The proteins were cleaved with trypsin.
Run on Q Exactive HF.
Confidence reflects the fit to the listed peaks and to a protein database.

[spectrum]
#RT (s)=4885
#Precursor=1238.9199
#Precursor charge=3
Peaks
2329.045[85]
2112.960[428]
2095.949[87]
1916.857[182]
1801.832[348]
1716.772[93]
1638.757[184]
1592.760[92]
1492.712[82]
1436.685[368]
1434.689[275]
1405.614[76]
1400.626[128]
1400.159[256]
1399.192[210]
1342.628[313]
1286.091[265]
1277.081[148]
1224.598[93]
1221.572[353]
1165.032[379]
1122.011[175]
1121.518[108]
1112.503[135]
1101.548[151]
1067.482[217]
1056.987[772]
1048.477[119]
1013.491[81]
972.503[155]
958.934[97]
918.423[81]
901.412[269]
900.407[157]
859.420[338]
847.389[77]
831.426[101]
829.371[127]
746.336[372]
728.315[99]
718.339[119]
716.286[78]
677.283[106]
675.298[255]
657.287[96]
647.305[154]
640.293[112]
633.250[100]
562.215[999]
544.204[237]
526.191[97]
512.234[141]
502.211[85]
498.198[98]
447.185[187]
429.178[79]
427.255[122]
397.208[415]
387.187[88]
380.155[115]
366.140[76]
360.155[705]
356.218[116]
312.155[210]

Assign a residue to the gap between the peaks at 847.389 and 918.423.
The gap comes to 71.034. The residue that fits is alanine (A), residue mass 71.037.

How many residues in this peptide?
Peptide length = 33 residues.

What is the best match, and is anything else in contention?
TAPFDSDIALLELSEPVDYSDNVRPAC[Carbamidomethyl]VQDYSK [99%]

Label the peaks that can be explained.
* 312.155 = PVD internal
* 356.218 = LLE internal
* 360.155 = PFD internal
* 387.187 = SDIA internal
* 397.208 = y3
* 427.255 = ALLE internal
* 447.185 = PFDS internal
* 512.234 = y4
* 562.215 = PFDSD internal
* 640.293 = y5
* 675.298 = PFDSDI internal
* 677.283 = PVDYSD internal
* 716.286 = b7-H2O
* 829.371 = b8-H2O
* 847.389 = b8
* 900.407 = b9-H2O
* 901.412 = y15++
* 918.423 = b9
* 958.934 = y16++
* 1013.491 = b10-H2O
* 1048.477 = y18-NH3++
* 1056.987 = y18++
* 1067.482 = y9
* 1112.503 = y19-H2O++
* 1121.518 = y19++
* 1122.011 = y19++ isotope
* 1165.032 = y20++
* 1221.572 = y21++
* 1277.081 = y22-H2O++
* 1286.091 = y22++
* 1342.628 = y23++
* 1399.192 = y24++
* 1400.159 = b26-NH3++
* 1434.689 = y25++
* 1436.685 = y12
* 1638.757 = y14
* 1801.832 = y15
* 1916.857 = y16
* 2095.949 = y18-NH3
* 2112.960 = y18
* 2329.045 = y20

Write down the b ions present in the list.
b8 and b9.

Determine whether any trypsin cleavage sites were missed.
No missed sites.

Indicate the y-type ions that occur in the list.
y3, y4, y5, y9, y12, y14, y15, y16, y18, y19, y20, y21, y22, y23, y24 and y25.

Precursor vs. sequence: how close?
Using the theoretical m/z of 1238.9208, one obtains an error of -0.8 ppm.